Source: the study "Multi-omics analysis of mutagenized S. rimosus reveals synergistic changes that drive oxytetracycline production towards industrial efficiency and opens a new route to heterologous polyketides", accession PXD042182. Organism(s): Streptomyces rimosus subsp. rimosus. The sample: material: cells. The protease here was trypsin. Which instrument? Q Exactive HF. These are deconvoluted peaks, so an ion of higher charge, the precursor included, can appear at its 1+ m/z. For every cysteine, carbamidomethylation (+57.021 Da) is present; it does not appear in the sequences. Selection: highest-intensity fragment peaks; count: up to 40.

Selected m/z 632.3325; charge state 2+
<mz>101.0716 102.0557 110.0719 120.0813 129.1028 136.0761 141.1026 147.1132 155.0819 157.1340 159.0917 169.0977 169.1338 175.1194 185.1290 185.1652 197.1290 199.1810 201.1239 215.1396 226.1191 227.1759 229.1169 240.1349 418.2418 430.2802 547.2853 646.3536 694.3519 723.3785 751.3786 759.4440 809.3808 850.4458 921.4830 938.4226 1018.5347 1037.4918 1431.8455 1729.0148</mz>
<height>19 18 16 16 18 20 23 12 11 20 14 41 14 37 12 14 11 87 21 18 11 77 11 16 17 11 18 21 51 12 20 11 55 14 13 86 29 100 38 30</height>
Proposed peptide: LLVEDFETAAR
How sure: firm
PTMs: none; Mass error: -0.2 ppm; Explained intensity: 55%; Bond coverage: 7 of 10; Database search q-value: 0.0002; From protein: Glyoxalase-like domain protein (SRIMR7_10175, A0ABY3YWU3); Order taken from the database: T8-A10
Ions assigned:
102.0557	imm(E)
120.0813	imm(F)
175.1194	y1+
199.1810	a2+
201.1239	VE-CO internal
227.1759	b2+
229.1169	VE internal
418.2418	y4+
547.2853	y5+
694.3519	y6+
809.3808	y7+
938.4226	y8+
1037.4918	y9+